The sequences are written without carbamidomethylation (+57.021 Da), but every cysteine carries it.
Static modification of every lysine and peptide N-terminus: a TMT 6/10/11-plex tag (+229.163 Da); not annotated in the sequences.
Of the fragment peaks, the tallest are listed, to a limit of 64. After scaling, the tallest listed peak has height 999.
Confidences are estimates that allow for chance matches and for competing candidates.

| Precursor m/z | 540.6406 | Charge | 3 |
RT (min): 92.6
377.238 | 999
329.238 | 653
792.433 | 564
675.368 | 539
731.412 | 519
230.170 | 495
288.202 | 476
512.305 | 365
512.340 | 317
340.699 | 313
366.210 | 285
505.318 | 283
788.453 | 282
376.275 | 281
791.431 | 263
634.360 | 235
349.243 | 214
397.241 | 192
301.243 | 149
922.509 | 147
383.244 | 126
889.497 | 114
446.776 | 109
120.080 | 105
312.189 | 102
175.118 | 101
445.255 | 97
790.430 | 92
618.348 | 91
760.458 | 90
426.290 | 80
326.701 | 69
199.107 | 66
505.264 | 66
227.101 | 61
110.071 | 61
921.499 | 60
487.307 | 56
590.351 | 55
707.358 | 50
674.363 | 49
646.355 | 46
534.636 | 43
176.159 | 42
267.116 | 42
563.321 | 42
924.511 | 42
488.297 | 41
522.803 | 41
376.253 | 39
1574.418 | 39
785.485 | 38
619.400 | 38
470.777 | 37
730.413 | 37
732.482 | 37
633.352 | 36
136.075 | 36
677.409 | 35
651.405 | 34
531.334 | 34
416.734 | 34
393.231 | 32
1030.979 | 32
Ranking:
  MSGLGLTPEEK (99%)
Theoretical neutral mass: 1618.9006 Da
Precursor error: -0.4 ppm
Matched intensity: 35%
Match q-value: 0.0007
Precursor neutral mass: 1618.900 Da
Order not fixed by the main ion series: M1-G3
Assignments:
mz,ion
376.275,y1
505.318,y2
634.360,y3
731.412,y4
366.210,y4^2
416.734,y5^2
505.264,b3
618.348,b4
675.368,b5
788.453,b6
889.497,b7
487.307,y2-H2O
590.351,a4
760.458,a6
534.636,precursor-H2O^3
312.189,LTP internal
230.170,whole tag

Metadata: The analysed material came from Felis catus. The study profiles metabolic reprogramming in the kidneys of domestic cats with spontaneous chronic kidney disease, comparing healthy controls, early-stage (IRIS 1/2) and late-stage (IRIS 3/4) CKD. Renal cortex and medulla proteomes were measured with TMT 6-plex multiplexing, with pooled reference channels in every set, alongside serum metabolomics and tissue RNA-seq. Experimental condition: material: kidney medulla. Digestion of the proteins employed trypsin. Tandem mass spectra were obtained on Orbitrap Fusion Lumos.